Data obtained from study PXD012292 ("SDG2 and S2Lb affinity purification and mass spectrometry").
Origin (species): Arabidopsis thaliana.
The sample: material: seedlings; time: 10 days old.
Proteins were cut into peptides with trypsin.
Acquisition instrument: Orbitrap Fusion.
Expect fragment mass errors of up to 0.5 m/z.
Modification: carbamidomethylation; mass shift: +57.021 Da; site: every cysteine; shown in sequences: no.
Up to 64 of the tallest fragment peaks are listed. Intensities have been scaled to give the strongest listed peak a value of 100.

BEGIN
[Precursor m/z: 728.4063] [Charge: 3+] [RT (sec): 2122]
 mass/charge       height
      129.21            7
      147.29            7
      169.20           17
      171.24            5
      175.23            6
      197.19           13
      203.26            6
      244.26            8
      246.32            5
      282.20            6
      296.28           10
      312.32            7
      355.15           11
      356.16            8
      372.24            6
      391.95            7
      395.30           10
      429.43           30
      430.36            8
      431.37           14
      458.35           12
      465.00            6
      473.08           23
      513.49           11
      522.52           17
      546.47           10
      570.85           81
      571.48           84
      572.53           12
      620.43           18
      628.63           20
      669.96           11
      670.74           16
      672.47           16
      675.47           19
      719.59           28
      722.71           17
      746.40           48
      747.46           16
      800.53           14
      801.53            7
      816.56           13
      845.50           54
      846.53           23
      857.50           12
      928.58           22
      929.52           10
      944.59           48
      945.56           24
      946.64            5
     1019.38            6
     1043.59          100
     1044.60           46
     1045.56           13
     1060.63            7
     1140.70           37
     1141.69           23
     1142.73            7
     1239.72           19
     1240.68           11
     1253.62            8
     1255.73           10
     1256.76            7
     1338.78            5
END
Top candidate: RTTVITQGADPVVVAEDGKVK
Chance of being right: 0.99
Molecular formula: C94H163N27O32
Calculated monoisotopic mass: 2182.1957 Da
Mass error: +0.6 ppm
Annotated peaks:
ion	m/z
y1 +K	147.29
y2 +V	246.32
y4 +GK	431.37
y5 +D	546.47
y6 +E	675.47
y7 +A	746.40
y8 +V	845.50
y9 +V	944.59
y9++	473.08
y11 +PV	1140.70
y12 +D	1255.73
y12++	628.63
b4	458.35
b6 +IT	672.47
b7 +Q	800.53
b8 +G	857.50
b8++	429.43
b9 +A	928.58
b9++	465.00
b12 +DPV	1239.72
b12++	620.43
b13 +V	1338.78
b13++	669.96
b14++ +V	719.59
b20++	1019.38
b10-H2O++ or y10-H2O++	513.49
y10++ or b10++	522.52
y11++ or b11++	570.85
b10 or y10	1043.59
precursor-H2O+++	722.71
y7 isotope	747.46
b7 isotope	801.53
y8 isotope	846.53
b9 isotope	929.52
y9 isotope	945.56
y11 isotope	1141.69
b12 isotope	1240.68
y12 isotope	1256.76